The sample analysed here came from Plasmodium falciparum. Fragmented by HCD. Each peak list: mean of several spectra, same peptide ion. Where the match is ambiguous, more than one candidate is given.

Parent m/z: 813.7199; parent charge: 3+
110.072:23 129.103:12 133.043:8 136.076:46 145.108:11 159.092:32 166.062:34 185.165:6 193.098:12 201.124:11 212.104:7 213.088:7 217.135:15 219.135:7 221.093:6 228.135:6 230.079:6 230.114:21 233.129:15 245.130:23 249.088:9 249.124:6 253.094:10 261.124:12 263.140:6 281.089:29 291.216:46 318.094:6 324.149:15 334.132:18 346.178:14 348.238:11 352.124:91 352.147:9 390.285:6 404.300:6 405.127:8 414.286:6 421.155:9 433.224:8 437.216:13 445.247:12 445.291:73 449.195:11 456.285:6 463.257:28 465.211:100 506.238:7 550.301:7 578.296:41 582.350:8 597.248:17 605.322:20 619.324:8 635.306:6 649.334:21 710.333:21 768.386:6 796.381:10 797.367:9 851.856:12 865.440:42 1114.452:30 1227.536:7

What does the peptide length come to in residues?
Length: 18 residues.

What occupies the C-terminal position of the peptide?
Lysine, K.

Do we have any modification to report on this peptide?
Yes, it has an iTRAQ 4-plex tag on the N-terminus, carbamidomethylation on C3, carbamidomethylation on C15 and an iTRAQ 4-plex tag on K18.

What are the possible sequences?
{"(+144.10)-EYC(+57.02)ISSDDLFSLPYC(+57.02)PGK(+144.10)": 0.99}

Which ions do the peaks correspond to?
y1 (291.216), y2 (348.238), y3 (445.291), y4 (605.322), y5 (768.386), y6 (865.440), y6^2 (433.224), b2 (437.216), b3 (597.248), b4 (710.333), b5 (797.367), b8 (1114.452), b9 (1227.536), internal-SDD (318.094), internal-SSDD (405.127), internal-PYC(+57.02) (421.155), internal-FSLP (445.247), imm(C(cam)) (133.043), imm(Y) (136.076), tag ion (145.108)

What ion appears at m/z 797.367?
The peak at m/z 797.367 comes from b5, that is, the first 5 residues (EYCIS), charge 1+.

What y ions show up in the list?
y1, y2, y3, y4, y5 and y6.

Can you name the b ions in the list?
b2, b3, b4, b5, b8 and b9.